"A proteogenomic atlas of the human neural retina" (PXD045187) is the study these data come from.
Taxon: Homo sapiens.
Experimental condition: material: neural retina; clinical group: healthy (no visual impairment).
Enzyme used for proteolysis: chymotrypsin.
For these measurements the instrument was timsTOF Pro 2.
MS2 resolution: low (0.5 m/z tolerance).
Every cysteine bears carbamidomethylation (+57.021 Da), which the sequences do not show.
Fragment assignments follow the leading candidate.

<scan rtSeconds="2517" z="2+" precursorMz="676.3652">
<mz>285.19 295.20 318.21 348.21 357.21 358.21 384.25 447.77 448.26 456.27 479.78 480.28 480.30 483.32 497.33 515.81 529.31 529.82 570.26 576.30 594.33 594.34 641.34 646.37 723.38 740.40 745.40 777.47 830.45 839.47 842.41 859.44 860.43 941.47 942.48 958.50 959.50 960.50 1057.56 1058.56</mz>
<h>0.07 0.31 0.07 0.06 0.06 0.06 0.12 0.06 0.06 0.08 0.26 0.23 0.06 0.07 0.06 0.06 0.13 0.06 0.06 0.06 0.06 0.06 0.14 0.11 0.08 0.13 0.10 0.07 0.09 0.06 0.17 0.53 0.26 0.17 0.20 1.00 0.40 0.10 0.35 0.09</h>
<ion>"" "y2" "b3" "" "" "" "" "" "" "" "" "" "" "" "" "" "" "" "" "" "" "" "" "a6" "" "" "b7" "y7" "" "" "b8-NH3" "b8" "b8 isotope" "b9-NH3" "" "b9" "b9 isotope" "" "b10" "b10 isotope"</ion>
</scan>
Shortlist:
1. AFVEQVANVVLY	99%
PTMs: none | Chemical formula: C64H98N14O18 | Precursor error: -1.9 ppm | Share of listed intensity explained: 59% | Bond coverage: 6 of 11 | Species: Homo sapiens | Observed mass: 1350.716 Da | Specificity: one end was not made by the enzyme